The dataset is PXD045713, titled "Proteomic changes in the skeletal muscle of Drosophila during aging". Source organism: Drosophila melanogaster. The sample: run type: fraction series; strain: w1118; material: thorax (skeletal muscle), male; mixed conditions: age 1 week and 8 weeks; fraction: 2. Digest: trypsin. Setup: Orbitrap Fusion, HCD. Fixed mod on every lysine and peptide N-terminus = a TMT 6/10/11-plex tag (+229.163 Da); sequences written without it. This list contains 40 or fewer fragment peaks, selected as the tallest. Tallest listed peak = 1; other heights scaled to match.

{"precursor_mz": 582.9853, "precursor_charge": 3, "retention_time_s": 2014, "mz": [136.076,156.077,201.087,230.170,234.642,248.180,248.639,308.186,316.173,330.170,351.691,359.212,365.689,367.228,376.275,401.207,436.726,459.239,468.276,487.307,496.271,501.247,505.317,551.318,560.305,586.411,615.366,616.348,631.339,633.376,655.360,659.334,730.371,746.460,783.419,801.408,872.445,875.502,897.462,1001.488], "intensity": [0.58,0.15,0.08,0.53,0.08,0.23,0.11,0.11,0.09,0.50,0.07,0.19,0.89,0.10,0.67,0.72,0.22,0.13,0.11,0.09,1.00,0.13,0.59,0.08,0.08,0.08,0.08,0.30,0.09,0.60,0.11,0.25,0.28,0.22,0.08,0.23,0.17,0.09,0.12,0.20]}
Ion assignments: 376.275 (y1 +K) | 505.317 (y2 +E) | 633.376 (y3 +Q) | 746.460 (y4 +I) | 875.502 (y5 +E) | 359.212 (b1 +E) | 496.271 (b2 +H) | 248.639 (b2++) | 659.334 (b3 +Y) | 330.170 (b3++) | 730.371 (b4 +A) | 365.689 (b4++) | 801.408 (b5 +A) | 401.207 (b5++) | 872.445 (b6 +A) | 436.726 (b6++) | 1001.488 (b7 +E) | 501.247 (b7++) | 487.307 (y2-H2O) | 615.366 (y3-H2O) | 616.348 (y3-NH3) | 308.186 (y3-H2O++) | 468.276 (a2) | 631.339 (a3) | 201.087 (internal AE) | 136.076 (imm(Y)) | 230.170 (intact tag)
Plausible peptides: {"EHYAAAEIQEK": "99%"}
Modified residues: only the fixed ones | Chemical formula: C72[13C]8H125N17[15N]2O24 | Error: -0.8 ppm | Backbone bonds with an ion: 10 of 10 | Taxon: Drosophila melanogaster